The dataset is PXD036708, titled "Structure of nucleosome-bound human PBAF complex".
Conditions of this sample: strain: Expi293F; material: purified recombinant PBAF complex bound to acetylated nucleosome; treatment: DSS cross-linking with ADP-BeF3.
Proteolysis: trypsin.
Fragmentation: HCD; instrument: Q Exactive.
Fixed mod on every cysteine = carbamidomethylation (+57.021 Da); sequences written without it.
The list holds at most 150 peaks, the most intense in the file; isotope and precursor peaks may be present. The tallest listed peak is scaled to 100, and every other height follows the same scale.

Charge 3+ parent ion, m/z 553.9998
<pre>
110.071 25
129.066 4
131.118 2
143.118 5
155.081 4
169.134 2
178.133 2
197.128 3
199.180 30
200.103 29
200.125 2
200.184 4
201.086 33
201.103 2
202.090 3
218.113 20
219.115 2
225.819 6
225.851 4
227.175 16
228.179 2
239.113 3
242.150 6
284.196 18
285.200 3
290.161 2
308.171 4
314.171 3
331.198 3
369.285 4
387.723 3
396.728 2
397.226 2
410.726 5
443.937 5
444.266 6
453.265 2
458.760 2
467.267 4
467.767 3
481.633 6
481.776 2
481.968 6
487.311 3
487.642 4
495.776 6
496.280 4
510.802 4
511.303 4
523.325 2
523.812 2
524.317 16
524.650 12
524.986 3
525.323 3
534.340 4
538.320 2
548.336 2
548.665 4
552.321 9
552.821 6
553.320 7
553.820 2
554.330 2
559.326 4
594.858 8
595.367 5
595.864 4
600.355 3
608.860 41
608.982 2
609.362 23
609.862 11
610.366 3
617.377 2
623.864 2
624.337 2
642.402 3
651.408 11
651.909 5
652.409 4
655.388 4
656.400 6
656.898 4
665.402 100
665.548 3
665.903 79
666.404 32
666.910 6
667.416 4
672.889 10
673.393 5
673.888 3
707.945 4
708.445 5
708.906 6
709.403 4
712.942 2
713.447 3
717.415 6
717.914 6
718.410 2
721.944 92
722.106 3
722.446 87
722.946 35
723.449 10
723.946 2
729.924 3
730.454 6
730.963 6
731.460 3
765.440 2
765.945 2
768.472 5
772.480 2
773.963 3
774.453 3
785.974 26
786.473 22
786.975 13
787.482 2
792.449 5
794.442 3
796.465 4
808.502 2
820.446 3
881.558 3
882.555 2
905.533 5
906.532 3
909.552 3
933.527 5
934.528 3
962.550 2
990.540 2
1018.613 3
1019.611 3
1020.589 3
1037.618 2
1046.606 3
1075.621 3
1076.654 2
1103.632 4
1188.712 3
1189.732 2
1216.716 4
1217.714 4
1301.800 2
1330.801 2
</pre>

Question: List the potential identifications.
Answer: LLGIHTQTRPVIIQA
Confidence: 99%

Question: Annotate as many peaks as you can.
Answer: 218.113 y2; 331.198 y3; 717.415 y13²⁺; 227.175 b2; 284.196 b3; 534.340 b5; 1020.589 b9; 510.802 b9²⁺; 559.326 b10²⁺; 1216.716 b11; 608.860 b11²⁺; 665.402 b12²⁺; 721.944 b13²⁺; 785.974 b14²⁺; 200.103 y2-H2O; 201.086 y2-NH3; 314.171 y3-NH3; 708.906 y13-NH3²⁺; 765.440 y14-NH3²⁺; 617.377 b6-H2O; 656.400 b12-H2O²⁺; 712.942 b13-H2O²⁺; 199.180 a2; 1188.712 a11; 169.134 int(PV-CO); 197.128 int(PV); 239.113 int(HT); 242.150 int(IQ); 308.171 int(GIH); 110.071 imm H; 200.184 a2 isotope; 202.090 y2-NH3 isotope; 219.115 y2 isotope; 228.179 b2 isotope; 285.200 b3 isotope; 511.303 b9²⁺ isotope; 609.362 b11²⁺ isotope; 609.862 b11²⁺ 2nd isotope; 610.366 b11²⁺ 3rd isotope; 656.898 b12-H2O²⁺ isotope; 665.903 b12²⁺ isotope; 666.404 b12²⁺ 2nd isotope; 666.910 b12²⁺ 3rd isotope; 709.403 y13-NH3²⁺ isotope; 713.447 b13-H2O²⁺ isotope; 717.914 y13²⁺ isotope; 718.410 y13²⁺ 2nd isotope; 722.446 b13²⁺ isotope; 722.946 b13²⁺ 2nd isotope; 723.449 b13²⁺ 3rd isotope; 765.945 y14-NH3²⁺ isotope; 786.473 b14²⁺ isotope; 786.975 b14²⁺ 2nd isotope; 787.482 b14²⁺ 3rd isotope; 1217.714 b11 isotope

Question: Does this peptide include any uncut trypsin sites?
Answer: Zero missed sites.

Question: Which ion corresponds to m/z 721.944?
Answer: mz=721.944; ion=b13²⁺; description=the first 13 residues (LLGIHTQTRPVII), charge 2+